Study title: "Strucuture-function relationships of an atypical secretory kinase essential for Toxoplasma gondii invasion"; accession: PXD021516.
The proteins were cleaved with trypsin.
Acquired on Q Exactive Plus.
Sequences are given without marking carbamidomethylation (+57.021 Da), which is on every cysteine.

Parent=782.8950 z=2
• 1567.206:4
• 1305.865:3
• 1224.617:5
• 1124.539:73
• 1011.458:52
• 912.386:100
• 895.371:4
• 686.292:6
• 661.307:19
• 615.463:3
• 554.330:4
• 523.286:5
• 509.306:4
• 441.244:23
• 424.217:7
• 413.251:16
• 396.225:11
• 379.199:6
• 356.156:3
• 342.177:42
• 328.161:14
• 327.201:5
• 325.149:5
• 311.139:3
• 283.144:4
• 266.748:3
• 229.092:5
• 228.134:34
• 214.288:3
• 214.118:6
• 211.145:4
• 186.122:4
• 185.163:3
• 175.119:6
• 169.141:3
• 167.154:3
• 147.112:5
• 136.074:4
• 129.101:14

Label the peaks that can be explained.
ion	m/z
immonium Y	136.074
y1	175.119
int. NV-CO	186.122
int. NV	214.118
b2	228.134
int. NN	229.092
b3-NH3	325.149
int. NVI	327.201
int. NNV	328.161
b3	342.177
a4	413.251
b4-NH3	424.217
b4	441.244
b5	554.330
y5	686.292
y7	912.386
y8	1011.458
y9	1124.539

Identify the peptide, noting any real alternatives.
LNNVIVPETCSYR (99%)

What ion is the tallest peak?
Ion: y7. m/z: 912.386. Corresponds to the last 7 residues (PETCSYR), charge 1+.